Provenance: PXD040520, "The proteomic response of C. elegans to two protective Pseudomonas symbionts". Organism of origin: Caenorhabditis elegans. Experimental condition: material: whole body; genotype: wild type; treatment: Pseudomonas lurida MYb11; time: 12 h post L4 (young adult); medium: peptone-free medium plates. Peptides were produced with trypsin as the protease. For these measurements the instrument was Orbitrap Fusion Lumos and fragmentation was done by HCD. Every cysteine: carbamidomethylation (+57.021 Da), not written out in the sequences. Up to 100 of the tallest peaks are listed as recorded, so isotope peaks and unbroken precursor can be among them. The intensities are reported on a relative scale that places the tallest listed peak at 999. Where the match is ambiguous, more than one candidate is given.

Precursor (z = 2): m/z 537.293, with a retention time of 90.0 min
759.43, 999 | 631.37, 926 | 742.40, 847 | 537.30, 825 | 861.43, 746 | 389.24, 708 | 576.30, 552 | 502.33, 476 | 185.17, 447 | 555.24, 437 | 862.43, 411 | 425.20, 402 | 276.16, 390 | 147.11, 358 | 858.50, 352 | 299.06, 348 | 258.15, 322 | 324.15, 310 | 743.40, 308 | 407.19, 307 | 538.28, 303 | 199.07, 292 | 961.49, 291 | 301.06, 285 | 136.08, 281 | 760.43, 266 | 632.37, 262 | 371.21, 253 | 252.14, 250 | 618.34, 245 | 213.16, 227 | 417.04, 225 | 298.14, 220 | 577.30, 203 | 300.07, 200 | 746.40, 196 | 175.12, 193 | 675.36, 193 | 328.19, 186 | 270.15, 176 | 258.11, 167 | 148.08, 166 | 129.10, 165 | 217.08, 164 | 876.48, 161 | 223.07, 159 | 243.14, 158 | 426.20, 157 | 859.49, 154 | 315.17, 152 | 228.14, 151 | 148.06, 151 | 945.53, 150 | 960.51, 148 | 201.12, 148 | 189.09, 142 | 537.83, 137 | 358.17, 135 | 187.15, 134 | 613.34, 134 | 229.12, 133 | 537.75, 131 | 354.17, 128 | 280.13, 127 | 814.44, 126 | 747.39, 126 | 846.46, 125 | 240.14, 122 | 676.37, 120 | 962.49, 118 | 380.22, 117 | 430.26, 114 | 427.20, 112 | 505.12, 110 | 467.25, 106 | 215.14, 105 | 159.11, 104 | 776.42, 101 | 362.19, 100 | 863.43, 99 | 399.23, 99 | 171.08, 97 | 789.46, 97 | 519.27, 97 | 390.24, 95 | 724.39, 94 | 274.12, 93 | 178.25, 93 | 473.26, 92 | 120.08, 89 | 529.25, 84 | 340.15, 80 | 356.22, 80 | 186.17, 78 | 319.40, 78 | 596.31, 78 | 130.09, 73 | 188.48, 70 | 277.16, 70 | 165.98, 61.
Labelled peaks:
861.43 → y8
576.30 → y5
185.17 → a2
862.43 → y8 isotope
213.16 → b2
577.30 → y5 isotope
746.40 → y7
175.12 → y1
675.36 → y6
328.19 → b3
676.37 → y6 isotope
399.23 → b4
519.27 → y4
186.17 → a2 isotope
Plausible peptides:
1. LVDAVGALCR (99%)
Elemental formula: C45H80N14O14S
Theoretical neutral mass: 1072.5699 Da
Protein: Probable phosphoribosylformylglycinamidine synthase (pfas-1, Q19311)
Organism: Caenorhabditis elegans
Residues whose order the peaks leave open: L1-V2, A7-C9